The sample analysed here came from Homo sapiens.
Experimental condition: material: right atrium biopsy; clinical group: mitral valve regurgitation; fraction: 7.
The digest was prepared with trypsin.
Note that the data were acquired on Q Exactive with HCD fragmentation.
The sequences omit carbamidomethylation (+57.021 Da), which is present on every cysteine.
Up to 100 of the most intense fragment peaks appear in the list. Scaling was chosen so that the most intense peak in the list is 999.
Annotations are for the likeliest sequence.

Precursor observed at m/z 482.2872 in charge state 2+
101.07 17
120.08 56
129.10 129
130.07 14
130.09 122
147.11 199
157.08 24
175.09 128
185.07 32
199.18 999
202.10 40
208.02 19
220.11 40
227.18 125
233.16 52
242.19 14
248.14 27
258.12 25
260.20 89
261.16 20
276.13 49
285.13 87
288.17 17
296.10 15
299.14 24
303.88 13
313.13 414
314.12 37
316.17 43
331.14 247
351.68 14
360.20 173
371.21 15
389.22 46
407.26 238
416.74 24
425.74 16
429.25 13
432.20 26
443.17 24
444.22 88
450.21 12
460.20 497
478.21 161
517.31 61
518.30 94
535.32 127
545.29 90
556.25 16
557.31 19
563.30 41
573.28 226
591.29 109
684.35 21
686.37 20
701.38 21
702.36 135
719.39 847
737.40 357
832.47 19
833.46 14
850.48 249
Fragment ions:
y(1)	147.11
y(2)	260.20
y(3)	407.26
y(4)	535.32
y(5)	737.40
y(6)	850.48
y(6)++	425.74
b(2)	227.18
b(3)	429.25
b(4)	557.31
y(1)-H2O	129.10
y(1)-NH3	130.09
y(2)-H2O	242.19
y(4)-H2O	517.31
y(4)-NH3	518.30
b(5)-H2O	686.37
a(2)	199.18
internal-QFI	389.22
internal-IW(ox)Q	444.22
internal-W(ox)QF	478.21
internal-IW(ox)QF	591.29
immonium Q	101.07
immonium F	120.08
Match: IIW(ox)QFIK
Reliability: 90%
Molecular formula: C49H74N10O10; Theoretical neutral mass: 962.5589 Da; Precursor error: +0.9 ppm; Bond coverage: 6 of 6; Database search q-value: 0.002; Protein: Isocitrate dehydrogenase [NADP], mitochondrial (IDH2, P48735); Residues: 61-67; Measured neutral mass: 962.560 Da; Order not shown by the fragments: none